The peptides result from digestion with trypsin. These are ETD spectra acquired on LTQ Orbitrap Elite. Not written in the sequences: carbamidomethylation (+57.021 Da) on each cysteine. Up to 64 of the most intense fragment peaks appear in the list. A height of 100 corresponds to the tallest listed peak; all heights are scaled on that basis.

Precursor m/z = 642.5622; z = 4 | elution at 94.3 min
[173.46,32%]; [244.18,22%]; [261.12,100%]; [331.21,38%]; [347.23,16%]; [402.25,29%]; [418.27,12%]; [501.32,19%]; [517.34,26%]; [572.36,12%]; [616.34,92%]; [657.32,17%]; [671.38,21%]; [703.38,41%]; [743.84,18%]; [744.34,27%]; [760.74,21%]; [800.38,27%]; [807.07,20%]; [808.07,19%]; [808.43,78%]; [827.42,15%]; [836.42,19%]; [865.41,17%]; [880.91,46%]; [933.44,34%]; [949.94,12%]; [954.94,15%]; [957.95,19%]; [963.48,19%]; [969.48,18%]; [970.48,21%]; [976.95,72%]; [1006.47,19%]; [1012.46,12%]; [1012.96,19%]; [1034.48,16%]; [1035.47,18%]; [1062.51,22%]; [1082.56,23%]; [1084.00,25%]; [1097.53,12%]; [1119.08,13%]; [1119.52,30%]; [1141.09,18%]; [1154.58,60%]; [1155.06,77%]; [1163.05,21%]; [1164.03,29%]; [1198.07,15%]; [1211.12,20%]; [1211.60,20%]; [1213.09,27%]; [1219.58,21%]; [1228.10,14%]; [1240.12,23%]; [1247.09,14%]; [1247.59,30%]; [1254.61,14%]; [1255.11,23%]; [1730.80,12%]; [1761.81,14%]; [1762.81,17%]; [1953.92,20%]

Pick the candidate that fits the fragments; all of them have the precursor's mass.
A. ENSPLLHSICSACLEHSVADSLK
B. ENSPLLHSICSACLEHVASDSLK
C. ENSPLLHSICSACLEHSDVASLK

Selected: C, ENSPLLHSICSACLEHSDVASLK. c and z ions with a match: 22 for A, 20 for B and 26 for C.

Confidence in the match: 99%
Fragment ions:
261.12 c2
616.34 z6
808.43 c7
976.95 c17^2
1154.58 z21^2
880.91 z16^2
703.38 z7
331.21 z3
933.44 c16^2
1119.52 c20^2
402.25 z4
800.38 c14^2
744.34 c13^2 13C
517.34 y5
1084.00 c19^2
1082.56 z10
1062.51 z19^2
244.18 z2
970.48 z9 13C
671.38 c6
1219.58 c22^2
1163.05 c21^2
1211.60 z22^2
501.32 z5
808.07 z22^3
969.48 z9
743.84 c13^2
657.32 z12^2
1762.81 z16+1 13C
347.23 y3
1034.48 c18^2
1254.61 c11-1
1761.81 z16+1
418.27 y4